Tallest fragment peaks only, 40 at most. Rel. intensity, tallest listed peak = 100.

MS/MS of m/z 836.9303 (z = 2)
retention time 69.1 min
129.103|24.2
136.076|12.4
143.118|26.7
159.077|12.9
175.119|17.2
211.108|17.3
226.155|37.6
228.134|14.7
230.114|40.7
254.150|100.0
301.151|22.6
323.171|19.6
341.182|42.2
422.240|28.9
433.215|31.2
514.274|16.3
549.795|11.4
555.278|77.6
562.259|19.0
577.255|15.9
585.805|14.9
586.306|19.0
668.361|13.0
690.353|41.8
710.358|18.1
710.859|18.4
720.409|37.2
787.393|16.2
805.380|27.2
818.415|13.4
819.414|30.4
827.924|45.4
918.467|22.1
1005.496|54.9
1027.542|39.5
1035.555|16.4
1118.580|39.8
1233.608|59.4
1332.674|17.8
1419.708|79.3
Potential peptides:
- (+26.02)-VQSVDLSLDKEGNSR	0.80
Precursor neutral mass: 1671.846 Da
Peak assignments: 175.119 y1 +R, 433.215 y4 +GNS, 562.259 y5 +E, 690.353 y6 +K, 805.380 y7 +D, 918.467 y8 +L, 1005.496 y9 +S, 1118.580 y10 +L, 1233.608 y11 +D, 1332.674 y12 +V, 1419.708 y13 +S, 710.358 y13(2+), 254.150 b2 +(+26.02)-VQ, 341.182 b3 +S, 555.278 b5 +VD, 668.361 b6 +L, 323.171 b3-H2O, 422.240 b4-H2O, 226.155 a2, 827.924 prec-H2O(2+), 710.859 y13(2+)+i

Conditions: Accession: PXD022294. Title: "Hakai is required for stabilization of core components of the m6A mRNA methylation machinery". Derived from Drosophila melanogaster. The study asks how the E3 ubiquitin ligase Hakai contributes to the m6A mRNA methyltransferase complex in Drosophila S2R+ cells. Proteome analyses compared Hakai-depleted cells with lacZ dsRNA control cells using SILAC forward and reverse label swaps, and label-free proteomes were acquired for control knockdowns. Recorded for this sample: strain: S2R+; material: cells; silac mix: Hakai knockdown (heavy) vs lacZ control knockdown (light), forward. Digest: trypsin. Precursors were fragmented using HCD; instrument: Q Exactive Plus.